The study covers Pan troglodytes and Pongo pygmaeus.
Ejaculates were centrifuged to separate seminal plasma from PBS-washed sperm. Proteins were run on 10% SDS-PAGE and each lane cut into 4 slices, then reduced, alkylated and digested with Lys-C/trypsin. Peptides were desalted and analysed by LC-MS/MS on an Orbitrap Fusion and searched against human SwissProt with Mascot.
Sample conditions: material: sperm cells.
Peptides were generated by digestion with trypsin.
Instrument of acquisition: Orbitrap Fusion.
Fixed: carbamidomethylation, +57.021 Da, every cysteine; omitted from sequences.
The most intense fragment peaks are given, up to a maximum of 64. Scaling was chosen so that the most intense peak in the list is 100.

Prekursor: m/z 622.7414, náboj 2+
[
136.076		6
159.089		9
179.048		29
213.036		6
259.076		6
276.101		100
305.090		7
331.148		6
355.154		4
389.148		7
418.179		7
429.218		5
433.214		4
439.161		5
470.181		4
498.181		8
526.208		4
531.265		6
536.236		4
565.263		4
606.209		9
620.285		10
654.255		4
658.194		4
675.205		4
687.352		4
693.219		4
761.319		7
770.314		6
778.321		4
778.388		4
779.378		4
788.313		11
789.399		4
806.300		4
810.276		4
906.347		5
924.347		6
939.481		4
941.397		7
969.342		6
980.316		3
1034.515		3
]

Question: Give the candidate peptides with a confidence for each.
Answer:
- SCGLCDLYPC - 0.99

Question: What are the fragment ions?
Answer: 276.10 is y2, 179.05 is y1, 788.31 is b7-H2O, 389.15 is internal-LCD, 418.18 is b4, 305.09 is b3, 136.08 is immonium Y, 439.16 is y3, 693.22 is b6, 778.32 is a7, 806.30 is b7

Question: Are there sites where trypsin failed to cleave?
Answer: No missed cleavages.

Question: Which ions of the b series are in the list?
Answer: b3, b4, b6 and b7.

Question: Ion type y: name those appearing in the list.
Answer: y1, y2 and y3.